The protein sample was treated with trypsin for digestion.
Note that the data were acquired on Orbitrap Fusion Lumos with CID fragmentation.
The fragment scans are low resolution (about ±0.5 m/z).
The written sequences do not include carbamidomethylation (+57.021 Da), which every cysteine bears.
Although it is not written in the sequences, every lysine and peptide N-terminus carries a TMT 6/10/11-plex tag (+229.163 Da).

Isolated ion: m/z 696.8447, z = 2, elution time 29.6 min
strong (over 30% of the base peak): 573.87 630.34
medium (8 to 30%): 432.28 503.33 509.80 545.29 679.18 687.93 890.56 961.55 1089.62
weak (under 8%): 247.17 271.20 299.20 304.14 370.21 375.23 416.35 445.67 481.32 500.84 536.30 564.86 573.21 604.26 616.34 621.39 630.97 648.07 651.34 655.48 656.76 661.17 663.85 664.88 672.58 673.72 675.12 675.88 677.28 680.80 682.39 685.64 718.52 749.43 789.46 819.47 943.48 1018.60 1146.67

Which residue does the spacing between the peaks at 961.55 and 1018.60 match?
The difference is 57.05, which corresponds to glycine (G), residue mass 57.02.

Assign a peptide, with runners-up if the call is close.
#1 ASSEGGTAAGAGLD: secure

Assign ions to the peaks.
961.55 b9, 1089.62 b11, 890.56 b8, 687.93 p-18(2+), 432.28 y5, 503.33 y6, 1146.67 b12, 819.47 b7, 304.14 y3, 1018.60 b10, 604.26 b4, 789.46 y10, 375.23 y4, 247.17 y2, 943.48 b9-18

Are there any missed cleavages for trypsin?
No.

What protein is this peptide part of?
Actin-related protein 2/3 complex subunit 1B (ARPC1B, O15143), residues 309 to 322.

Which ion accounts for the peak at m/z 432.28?
m/z: 432.28 | Ion: y5 | Description: the last 5 residues (GAGLD), charge 1+